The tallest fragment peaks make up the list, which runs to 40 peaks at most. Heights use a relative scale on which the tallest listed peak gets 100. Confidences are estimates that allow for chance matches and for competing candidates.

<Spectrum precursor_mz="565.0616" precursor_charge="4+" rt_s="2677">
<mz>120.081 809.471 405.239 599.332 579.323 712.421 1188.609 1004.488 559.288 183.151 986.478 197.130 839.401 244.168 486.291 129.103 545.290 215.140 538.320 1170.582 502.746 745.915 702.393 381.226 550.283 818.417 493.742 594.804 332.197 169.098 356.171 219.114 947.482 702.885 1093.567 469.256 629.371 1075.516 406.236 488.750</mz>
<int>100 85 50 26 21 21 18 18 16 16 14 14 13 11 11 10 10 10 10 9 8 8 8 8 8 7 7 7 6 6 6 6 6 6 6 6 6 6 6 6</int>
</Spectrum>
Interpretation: ELQDRTGGFLAFIPLAFHPK
Confidence: highly likely, 90%
Could also be: none
Calculated mass: 2256.2055 Da
Share of listed intensity explained: 74%
Cleavages seen: 8 of 19
Stretches of unproven order: E1-F9, F12-I13, A16-F17, P19-K20
Labelled peaks:
120.081	imm(F)
129.103	y1-H2O+
215.140	a2+
219.114	int(AF)
244.168	y2+
332.197	int(FLA)
356.171	int(AFH)
381.226	y3+
405.239	y7++
469.256	int(LAFH)
493.742	b9-H2O++
502.746	b9++
550.283	b10-H2O++
559.288	b10++
594.804	b11++
599.332	y5+
712.421	y6+
809.471	y7+
839.401	b8-H2O+
986.478	b9-H2O+
1004.488	b9+
1188.609	b11+

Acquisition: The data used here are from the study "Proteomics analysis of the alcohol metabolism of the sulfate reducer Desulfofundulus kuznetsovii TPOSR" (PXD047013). The sample derives from Desulfofundulus sp. TPOSR. Conditions of this sample: strain: TPOSR (DSM 110707); genome: GCF_011393055.1; material: cells; treatment: lactate (20 mM) as electron donor; time: mid-exponential phase. Digest: trypsin. Mass spectrometer: Orbitrap Exploris 480. Fragmentation method: HCD.